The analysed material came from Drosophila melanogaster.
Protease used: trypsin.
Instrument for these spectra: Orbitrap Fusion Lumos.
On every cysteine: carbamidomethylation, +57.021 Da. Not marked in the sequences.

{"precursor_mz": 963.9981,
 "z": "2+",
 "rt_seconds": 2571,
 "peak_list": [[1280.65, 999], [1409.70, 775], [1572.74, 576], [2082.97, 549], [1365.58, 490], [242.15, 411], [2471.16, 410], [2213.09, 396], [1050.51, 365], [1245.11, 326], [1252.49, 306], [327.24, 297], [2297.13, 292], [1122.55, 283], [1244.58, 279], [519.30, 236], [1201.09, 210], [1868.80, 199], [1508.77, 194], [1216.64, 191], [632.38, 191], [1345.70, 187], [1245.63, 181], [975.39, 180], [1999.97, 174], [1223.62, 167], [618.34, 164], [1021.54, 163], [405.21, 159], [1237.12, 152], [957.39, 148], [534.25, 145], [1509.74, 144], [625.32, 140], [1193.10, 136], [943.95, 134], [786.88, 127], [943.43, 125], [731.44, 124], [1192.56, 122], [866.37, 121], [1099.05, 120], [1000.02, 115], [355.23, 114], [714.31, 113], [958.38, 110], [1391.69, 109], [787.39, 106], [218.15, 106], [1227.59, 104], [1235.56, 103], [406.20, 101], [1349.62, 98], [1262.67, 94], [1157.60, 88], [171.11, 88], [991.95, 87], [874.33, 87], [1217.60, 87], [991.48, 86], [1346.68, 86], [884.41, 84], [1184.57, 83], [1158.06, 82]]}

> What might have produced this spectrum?
IGAIYEGTTNM[+15.9949]QLSTIAK
Estimated confidence: high, 99%

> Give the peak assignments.
b_2 171.11, y_2 218.15, b_3 242.15, a_4 327.24, b_4 355.23, int GAIY 405.21, y_5 519.30, y_14^2 786.88, b_8-18 787.39, y_9 1021.54, y_12-64 1216.64, y_11 1223.62, y_12 1280.65, y_13-18 1391.69, y_13 1409.70, y_14 1572.74

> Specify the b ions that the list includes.
b2, b3 and b4.